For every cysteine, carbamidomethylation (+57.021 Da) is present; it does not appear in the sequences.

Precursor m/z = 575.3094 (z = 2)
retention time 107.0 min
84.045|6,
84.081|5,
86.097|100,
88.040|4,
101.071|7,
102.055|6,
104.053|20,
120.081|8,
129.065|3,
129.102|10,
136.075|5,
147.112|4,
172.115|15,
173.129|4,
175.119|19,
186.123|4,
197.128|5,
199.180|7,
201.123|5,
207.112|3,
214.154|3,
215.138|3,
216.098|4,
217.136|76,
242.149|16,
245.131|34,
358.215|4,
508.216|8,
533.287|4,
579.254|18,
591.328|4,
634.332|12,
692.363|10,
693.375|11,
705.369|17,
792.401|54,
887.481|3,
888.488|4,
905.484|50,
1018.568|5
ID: MLLSATNMLR (near certain)
Elemental formula: C48H88N14O14S2; Theoretical neutral mass: 1148.6046 Da; Error: -0.3 ppm; Matched intensity: 72%; Bond coverage: 7 of 9; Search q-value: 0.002; Species: Mus musculus; Measured neutral mass: 1148.604 Da; Peptide ends: one end was not made by the enzyme; Order taken from the database: N7-L9
Peak labels: 175.119 [y1 +R]; 533.287 [y4 +NML]; 634.332 [y5 +T]; 705.369 [y6 +A]; 792.401 [y7 +S]; 905.484 [y8 +L]; 1018.568 [y9 +L]; 245.131 [b2 +ML]; 358.215 [b3 +L]; 887.481 [y8-H2O]; 217.136 [a2]; 173.129 [internal LS-CO]; 201.123 [internal LS]; 216.098 [internal TN]; 86.097 [Imm-L/I]; 104.053 [Imm-M]; 888.488 [y8-H2O M+1]

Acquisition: The sample analysed here came from Mus musculus. Sample conditions: genotype: wild type. enzyme=trypsin. The mass spectrometer used was Q Exactive Plus, with HCD as the fragmentation method.